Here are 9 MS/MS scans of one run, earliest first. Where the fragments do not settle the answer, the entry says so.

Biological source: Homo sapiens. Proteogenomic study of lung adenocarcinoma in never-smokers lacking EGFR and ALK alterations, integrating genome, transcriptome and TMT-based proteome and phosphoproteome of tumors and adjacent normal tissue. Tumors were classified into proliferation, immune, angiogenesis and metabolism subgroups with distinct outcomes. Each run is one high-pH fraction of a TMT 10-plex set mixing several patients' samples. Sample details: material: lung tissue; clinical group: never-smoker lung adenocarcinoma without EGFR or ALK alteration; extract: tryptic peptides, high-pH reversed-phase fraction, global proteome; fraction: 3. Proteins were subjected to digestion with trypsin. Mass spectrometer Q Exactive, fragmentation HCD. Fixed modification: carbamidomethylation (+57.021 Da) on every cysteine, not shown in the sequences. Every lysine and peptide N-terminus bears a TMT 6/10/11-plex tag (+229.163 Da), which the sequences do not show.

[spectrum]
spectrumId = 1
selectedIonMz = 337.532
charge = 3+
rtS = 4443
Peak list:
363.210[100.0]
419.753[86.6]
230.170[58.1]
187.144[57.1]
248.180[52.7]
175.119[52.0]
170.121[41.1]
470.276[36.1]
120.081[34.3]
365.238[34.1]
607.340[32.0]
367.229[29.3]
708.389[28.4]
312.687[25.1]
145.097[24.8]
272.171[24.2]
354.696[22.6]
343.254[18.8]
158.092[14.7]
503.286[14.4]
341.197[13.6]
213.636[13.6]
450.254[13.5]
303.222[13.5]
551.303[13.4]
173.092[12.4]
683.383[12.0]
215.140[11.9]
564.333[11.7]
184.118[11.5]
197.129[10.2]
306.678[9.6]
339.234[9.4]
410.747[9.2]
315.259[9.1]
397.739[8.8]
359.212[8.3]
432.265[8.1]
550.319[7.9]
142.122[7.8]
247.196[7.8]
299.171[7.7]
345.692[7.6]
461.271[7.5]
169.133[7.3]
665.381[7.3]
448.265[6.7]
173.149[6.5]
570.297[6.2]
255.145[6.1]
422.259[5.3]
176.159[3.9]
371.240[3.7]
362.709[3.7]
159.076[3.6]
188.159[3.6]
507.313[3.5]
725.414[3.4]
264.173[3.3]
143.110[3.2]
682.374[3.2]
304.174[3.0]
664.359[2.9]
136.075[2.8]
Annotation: -
Assignment: none found

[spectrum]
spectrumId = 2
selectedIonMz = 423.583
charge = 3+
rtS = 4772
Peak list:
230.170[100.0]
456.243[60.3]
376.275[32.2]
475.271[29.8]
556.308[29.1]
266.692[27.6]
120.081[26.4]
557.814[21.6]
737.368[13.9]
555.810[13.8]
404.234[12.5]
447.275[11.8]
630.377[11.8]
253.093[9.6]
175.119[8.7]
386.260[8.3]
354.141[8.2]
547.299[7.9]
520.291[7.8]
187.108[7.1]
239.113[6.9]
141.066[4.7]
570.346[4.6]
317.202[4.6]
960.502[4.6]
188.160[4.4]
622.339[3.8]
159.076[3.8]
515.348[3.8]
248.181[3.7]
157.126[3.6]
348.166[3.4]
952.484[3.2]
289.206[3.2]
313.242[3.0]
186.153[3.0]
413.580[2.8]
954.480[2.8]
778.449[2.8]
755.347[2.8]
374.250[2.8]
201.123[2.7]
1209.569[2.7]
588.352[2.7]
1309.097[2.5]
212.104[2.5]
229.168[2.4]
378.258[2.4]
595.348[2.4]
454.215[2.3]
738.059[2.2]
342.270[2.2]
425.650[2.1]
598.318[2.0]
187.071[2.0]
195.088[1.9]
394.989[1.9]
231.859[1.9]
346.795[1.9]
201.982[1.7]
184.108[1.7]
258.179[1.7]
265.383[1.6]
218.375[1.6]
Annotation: 376.275 -> y1, 266.692 -> y2(2+), 317.202 -> b1, 404.234 -> b2, 475.271 -> b3, 622.339 -> b4, 737.368 -> b5, 515.348 -> y2-17, 258.179 -> y2-17(2+), 630.377 -> y3-17, 289.206 -> a1, 447.275 -> a3, 120.081 -> immonium F, 230.170 -> cleaved tag
Assignment: SSAFDRK - highly likely
Theoretical neutral mass: 1267.7290 Da
Intensity explained: 49%
Cleavages seen: 6 of 6

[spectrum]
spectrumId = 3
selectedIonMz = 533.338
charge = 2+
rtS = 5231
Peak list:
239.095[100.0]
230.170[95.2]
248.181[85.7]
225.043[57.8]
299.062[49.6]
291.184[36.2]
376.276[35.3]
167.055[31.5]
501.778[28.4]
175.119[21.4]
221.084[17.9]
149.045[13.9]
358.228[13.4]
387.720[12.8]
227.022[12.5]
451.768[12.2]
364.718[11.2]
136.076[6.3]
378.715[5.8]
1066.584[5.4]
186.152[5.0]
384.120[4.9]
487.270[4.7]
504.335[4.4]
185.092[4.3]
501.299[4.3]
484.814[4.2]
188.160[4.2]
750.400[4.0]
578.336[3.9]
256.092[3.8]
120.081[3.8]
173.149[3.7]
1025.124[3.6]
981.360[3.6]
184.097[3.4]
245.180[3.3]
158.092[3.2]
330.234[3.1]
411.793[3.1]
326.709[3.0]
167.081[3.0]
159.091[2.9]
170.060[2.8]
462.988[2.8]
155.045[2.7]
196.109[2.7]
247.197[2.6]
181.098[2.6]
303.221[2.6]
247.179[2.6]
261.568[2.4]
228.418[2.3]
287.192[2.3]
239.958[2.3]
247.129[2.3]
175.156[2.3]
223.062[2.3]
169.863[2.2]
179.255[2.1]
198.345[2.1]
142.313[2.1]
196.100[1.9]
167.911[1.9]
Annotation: -
Assignment: no reliable match

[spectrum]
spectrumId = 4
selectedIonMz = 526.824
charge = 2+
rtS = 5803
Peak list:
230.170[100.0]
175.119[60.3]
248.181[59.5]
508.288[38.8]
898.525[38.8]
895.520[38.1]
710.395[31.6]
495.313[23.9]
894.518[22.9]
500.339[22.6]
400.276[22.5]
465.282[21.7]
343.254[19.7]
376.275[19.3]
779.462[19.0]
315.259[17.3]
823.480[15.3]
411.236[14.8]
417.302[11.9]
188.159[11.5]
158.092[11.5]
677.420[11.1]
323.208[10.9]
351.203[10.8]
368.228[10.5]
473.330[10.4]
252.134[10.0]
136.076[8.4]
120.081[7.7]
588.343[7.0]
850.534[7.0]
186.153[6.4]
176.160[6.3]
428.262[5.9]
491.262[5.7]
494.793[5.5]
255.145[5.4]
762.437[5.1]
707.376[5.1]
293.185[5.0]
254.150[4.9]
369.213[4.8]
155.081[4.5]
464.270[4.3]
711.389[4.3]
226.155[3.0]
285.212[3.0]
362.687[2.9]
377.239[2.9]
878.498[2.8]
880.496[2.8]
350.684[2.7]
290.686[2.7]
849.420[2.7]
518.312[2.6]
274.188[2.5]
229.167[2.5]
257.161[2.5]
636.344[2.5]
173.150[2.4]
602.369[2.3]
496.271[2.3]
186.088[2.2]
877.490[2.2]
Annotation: 175.119 -> y1, 274.188 -> y2, 428.262 -> y4, 710.395 -> y7, 343.254 -> b1, 400.276 -> b2, 779.462 -> b6, 158.092 -> y1-17, 257.161 -> y2-17, 411.236 -> y4-17, 508.288 -> y5-17, 636.344 -> y6-17, 762.437 -> b6-17, 315.259 -> a1, 500.339 -> a3, 518.312 -> parent-17(2+), 252.134 -> int(PPG), 254.150 -> int(PGV), 351.203 -> int(PPGV), 230.170 -> cleaved tag
Assignment: LGQPPGVR - about even

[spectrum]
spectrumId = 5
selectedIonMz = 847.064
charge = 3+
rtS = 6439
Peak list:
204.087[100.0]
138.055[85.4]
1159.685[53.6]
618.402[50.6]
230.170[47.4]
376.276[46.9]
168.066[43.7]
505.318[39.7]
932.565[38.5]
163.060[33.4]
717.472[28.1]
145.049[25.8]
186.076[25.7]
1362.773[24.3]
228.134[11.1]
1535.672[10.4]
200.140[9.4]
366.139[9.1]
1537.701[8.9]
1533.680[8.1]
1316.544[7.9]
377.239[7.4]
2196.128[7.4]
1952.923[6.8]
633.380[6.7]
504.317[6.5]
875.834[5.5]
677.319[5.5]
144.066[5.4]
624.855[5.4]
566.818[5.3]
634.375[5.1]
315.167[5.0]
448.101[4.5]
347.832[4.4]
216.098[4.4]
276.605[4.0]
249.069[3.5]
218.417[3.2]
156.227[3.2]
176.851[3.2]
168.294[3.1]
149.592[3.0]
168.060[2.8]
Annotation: -
Assignment: no peptide assigned

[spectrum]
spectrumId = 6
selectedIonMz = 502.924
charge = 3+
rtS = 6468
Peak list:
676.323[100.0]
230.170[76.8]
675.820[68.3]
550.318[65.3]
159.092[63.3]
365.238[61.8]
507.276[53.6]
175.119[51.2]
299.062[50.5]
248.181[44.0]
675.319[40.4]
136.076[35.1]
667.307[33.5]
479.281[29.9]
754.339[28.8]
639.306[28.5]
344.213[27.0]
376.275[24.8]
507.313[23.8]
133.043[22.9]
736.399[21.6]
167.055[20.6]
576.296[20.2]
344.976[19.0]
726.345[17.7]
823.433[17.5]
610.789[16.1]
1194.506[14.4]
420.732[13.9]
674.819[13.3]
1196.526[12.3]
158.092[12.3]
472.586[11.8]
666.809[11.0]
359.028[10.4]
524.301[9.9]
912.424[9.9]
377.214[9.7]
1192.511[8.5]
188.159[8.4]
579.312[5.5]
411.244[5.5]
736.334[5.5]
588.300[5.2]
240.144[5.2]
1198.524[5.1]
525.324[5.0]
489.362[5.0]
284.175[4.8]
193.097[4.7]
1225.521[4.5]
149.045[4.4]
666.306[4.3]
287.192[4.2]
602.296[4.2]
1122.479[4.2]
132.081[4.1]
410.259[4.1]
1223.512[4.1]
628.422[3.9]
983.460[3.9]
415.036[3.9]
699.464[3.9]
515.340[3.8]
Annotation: -
Assignment: unknown

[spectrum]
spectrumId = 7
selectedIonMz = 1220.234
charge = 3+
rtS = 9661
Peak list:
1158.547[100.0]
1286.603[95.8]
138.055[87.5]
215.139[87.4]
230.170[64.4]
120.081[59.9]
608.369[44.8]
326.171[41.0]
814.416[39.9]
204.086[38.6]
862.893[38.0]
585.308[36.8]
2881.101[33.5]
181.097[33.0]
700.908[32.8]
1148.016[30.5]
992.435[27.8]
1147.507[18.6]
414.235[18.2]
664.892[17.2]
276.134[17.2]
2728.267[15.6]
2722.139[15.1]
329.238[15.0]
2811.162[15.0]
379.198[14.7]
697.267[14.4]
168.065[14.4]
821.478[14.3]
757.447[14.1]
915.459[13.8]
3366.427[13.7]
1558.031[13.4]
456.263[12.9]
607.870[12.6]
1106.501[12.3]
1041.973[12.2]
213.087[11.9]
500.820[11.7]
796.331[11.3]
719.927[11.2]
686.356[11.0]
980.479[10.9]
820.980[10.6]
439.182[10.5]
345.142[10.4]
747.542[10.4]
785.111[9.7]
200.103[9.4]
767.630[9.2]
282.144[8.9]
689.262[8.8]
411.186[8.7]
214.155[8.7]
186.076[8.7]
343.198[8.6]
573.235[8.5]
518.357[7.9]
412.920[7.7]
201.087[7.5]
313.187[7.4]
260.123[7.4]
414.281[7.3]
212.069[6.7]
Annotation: -
Assignment: no confident match

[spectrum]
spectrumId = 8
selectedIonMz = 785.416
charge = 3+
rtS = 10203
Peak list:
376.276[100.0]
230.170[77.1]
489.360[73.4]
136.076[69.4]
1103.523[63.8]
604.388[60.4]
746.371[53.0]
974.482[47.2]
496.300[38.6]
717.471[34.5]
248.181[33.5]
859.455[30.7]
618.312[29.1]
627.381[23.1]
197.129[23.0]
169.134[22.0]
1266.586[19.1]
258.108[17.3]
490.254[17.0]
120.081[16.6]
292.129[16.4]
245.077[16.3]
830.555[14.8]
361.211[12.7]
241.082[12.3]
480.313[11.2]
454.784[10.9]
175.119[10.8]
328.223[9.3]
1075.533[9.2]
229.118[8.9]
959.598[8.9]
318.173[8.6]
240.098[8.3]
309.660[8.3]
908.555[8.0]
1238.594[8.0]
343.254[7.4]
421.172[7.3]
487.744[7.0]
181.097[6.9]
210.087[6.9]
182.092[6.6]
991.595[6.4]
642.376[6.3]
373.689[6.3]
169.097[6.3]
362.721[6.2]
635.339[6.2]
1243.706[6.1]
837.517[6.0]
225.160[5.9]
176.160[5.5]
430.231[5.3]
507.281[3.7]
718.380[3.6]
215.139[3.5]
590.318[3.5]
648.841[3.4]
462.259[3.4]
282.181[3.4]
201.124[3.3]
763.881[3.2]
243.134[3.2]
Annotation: -
Assignment: no confident match

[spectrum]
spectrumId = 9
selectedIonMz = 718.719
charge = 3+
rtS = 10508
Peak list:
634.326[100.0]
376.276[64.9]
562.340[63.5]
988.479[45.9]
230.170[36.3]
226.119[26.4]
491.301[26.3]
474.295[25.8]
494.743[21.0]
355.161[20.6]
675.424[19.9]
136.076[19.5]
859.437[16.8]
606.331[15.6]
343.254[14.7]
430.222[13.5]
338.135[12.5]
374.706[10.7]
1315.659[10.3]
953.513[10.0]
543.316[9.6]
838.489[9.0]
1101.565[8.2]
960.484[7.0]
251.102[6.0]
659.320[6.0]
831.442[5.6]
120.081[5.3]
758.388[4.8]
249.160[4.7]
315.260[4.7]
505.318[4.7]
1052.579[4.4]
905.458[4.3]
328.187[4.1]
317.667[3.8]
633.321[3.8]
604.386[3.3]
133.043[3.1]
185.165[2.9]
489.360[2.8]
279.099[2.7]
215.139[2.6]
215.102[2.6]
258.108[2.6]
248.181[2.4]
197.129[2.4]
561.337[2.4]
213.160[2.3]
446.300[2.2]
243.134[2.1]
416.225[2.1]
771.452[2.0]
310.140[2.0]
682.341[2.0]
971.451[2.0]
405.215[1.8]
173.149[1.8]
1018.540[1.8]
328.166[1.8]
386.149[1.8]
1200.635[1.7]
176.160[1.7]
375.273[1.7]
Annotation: -
Assignment: no confident match